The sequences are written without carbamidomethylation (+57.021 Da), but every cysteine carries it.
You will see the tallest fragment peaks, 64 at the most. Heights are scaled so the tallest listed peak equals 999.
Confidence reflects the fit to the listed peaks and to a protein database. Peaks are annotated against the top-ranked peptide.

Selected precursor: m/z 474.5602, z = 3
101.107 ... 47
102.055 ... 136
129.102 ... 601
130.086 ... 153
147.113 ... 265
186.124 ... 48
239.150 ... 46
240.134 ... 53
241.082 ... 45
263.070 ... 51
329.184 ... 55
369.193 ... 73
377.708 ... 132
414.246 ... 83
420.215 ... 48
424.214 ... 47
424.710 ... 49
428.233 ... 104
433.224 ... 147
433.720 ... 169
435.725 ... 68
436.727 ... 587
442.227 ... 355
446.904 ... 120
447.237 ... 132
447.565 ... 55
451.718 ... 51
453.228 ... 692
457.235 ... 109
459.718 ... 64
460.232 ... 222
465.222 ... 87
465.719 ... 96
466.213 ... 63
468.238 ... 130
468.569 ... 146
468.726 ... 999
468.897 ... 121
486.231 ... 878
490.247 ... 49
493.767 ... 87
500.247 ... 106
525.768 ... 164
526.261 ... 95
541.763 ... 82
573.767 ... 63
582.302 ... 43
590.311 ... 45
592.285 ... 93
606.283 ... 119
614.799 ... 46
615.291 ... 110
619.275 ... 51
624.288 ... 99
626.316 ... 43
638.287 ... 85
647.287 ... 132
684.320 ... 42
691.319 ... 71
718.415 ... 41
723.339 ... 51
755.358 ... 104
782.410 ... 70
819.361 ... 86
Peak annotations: 147.113 y1 +K; 468.726 y7++; 486.231 b4; 435.725 b7++ +LRD; 500.247 b8++ +E; 573.767 b9++ +M(ox); 638.287 b10++ +E; 129.102 y1-H2O; 130.086 y1-NH3; 436.727 y7-CH4SO++; 459.718 y7-H2O++; 239.150 b2-NH3; 453.228 precursor-CH4SO+++; 101.107 immonium K; 102.055 immonium E
Best hit: VRDDLRDEM(ox)EK 99%
PTMs: oxidation on M9 | Error: -2.0 ppm | Backbone bonds with an ion: 5 of 10 | Precursor neutral mass: 1420.659 Da | Order not shown by the fragments: V1-D4, L5-D7

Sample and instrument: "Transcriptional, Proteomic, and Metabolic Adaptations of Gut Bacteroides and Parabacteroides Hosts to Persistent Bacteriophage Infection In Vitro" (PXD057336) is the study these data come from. The peptides come from proteins digested with trypsin. Note that the data were acquired on Orbitrap Exploris 480 with HCD fragmentation.